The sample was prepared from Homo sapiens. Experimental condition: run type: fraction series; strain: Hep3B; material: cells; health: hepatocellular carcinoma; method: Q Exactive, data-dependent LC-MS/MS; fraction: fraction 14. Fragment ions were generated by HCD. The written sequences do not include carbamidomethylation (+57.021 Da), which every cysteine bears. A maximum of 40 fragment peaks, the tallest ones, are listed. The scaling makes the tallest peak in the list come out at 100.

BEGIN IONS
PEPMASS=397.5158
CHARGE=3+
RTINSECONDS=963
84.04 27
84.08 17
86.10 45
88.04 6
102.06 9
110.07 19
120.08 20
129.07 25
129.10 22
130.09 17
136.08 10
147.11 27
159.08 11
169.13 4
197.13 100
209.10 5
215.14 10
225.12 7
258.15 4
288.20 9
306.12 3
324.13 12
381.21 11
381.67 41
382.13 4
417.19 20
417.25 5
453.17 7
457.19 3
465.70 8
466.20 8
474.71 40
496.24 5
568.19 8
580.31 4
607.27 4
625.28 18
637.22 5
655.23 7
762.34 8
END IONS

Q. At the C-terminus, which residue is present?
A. That is lysine (K).

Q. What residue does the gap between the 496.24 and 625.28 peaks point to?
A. Gap 129.04: glutamate (E), residue mass 129.04.

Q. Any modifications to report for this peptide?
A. No reportable modification.

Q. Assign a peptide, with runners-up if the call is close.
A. EIDAHEDSFK
Estimated confidence: 99%

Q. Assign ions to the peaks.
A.
ion	m/z
imm. E-H2O	84.04
imm. K-NH3	84.08
imm. L/I	86.10
imm. D	88.04
a1	102.06
imm. H	110.07
imm. F	120.08
y1-H2O	129.10
y1-NH3	130.09
y1	147.11
int. AH	209.10
a2	215.14
b2-H2O	225.12
int. DAH	324.13
y3	381.21
y6^2+	381.67
int. HED	382.13
y7^2+	417.19
int. DAHE	453.17
y8-H2O^2+	465.70
y8-NH3^2+	466.20
y8^2+	474.71
y4	496.24
y5-H2O	607.27
y5	625.28
y6	762.34

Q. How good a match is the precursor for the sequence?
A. The calculated value is m/z 397.5157, and the resulting error is +0.4 ppm.

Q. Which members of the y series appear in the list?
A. y1, y3, y4, y5, y6, y7 and y8.